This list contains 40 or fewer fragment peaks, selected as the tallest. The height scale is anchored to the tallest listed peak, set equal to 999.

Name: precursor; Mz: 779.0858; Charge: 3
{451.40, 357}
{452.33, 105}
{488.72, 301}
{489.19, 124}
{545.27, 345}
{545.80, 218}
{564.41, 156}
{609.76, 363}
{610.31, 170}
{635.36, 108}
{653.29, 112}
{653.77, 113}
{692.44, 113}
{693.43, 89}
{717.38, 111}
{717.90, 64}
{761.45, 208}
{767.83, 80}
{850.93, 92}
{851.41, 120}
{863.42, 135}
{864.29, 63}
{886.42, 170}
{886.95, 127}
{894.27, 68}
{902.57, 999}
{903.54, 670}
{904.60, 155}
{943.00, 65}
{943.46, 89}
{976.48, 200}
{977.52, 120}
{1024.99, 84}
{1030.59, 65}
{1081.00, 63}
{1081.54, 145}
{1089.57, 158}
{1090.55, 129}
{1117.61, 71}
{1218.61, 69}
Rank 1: [+304.2071]-EDAENLLESQPLGSFLIR
Posterior probability: 0.99
Mods: a TMTpro tag on the N-terminus
Formula: C97[13C]7H168N24[15N]2O34
Calculated monoisotopic mass: 2334.2392 Da
Cleavages seen: 10 of 17
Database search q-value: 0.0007
Protein: Hematopoietic SH2 domain-containing protein (HSH2D, Q96JZ2)
Organism: Homo sapiens
Residues whose order the peaks leave open: E1-N5, P11-L12, S14-L16
Labelled peaks: 635.36 = y5; 692.44 = y6; 902.57 = y8; 1030.59 = y9; 1117.61 = y10; 863.42 = b5; 976.48 = b6; 488.72 = b6++; 1089.57 = b7; 545.27 = b7++; 1218.61 = b8; 609.76 = b8++; 653.77 = b9++; 717.38 = b10++; 851.41 = b13++; 1024.99 = b16++; 1081.54 = b17++; 864.29 = b5 13C; 903.54 = y8 13C; 977.52 = b6 13C; 1090.55 = b7 13C

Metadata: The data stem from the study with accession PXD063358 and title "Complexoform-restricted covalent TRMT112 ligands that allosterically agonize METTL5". The sample was prepared from Homo sapiens. The enzyme used for digestion was trypsin. The fragments were produced by CID. Fragments were measured at unit resolution, so match them within 0.5 m/z.